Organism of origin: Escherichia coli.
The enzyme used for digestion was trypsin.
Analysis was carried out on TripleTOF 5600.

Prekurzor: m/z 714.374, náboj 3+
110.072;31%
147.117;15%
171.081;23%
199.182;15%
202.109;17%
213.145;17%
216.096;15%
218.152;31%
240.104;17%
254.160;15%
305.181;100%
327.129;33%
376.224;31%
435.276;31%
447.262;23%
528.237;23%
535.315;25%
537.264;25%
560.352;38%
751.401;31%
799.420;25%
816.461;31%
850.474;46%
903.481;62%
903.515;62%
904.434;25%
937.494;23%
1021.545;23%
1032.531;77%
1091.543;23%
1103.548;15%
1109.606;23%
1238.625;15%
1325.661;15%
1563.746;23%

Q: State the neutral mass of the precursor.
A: The expression (m/z − 1.00728) × 3 evaluates to 2140.100 Da.

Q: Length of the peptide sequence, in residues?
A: It contains 21 residues.

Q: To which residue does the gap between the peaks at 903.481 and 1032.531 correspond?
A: The two peaks differ by 129.050; this matches glutamate (E), residue mass 129.043.

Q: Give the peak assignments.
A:
y2: 218.15
y3: 305.18
y4: 376.22
y5: 447.26
y6: 560.35
y8: 816.46
y9: 903.48
y10: 1032.53
y11: 1103.55
b4: 435.28
b7: 751.40
b8: 850.47
b9: 937.49
b12: 1238.63
b13: 1325.66
y8-NH3: 799.42
b15-H2O: 1563.75
a2: 199.18
immonium H: 110.07

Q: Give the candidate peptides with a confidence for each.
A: LIAHVGC(+57.02)VSTAESQQLAASAK
Probability: 0.99
Next best: none

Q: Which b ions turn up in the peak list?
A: b4, b7, b8, b9, b12 and b13.

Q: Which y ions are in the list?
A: y2, y3, y4, y5, y6, y8, y9, y10 and y11.